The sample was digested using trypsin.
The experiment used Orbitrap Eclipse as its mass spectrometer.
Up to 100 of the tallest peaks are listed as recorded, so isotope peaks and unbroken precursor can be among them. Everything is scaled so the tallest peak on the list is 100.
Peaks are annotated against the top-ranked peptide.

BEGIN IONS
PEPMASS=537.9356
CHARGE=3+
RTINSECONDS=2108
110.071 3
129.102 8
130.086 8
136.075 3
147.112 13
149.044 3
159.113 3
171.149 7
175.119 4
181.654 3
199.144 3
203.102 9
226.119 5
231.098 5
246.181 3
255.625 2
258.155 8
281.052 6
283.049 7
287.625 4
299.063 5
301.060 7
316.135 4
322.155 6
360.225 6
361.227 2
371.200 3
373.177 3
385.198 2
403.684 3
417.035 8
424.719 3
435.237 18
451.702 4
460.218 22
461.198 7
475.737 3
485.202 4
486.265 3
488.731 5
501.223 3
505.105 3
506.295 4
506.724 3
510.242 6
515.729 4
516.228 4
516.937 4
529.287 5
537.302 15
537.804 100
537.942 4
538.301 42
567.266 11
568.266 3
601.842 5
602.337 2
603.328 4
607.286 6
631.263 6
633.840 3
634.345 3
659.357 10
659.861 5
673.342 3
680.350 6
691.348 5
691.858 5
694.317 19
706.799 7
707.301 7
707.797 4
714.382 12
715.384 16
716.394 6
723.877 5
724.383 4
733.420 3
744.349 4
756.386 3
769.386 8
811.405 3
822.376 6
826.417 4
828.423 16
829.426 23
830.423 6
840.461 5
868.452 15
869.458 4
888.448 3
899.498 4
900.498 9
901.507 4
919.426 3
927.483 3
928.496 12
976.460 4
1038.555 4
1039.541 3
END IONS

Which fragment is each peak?
110.071 = imm(H), 175.119 = y1, 203.102 = a2, 231.098 = b2, 255.625 = y4-64^2+, 258.155 = y2-64, 287.625 = y4^2+, 316.135 = y5^2+, 322.155 = y2, 385.198 = b7^2+, 510.242 = y4-64, 567.266 = y5-64, 568.266 = y5-64 M+1, 601.842 = y11-64^2+, 631.263 = y5, 633.840 = y11^2+, 634.345 = y11^2+ M+1, 659.357 = y12-64^2+, 659.861 = y12-64^2+ M+1, 680.350 = y6-64, 691.348 = y12^2+, 744.349 = y6, 769.386 = b7, 840.461 = a8, 868.452 = b8, 869.458 = b8 M+1, 1038.555 = b10, 1039.541 = y9

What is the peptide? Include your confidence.
TEDARPVVIGHDM[+15.9949]R
How sure: secure, 99%
Another precursor seems to contribute: LRSEIDNVK (2+, m/z 537.30): 147.112 = y1, 246.181 = y2, 360.225 = y3, 486.265 = b4, 714.382 = b6, 828.423 = b7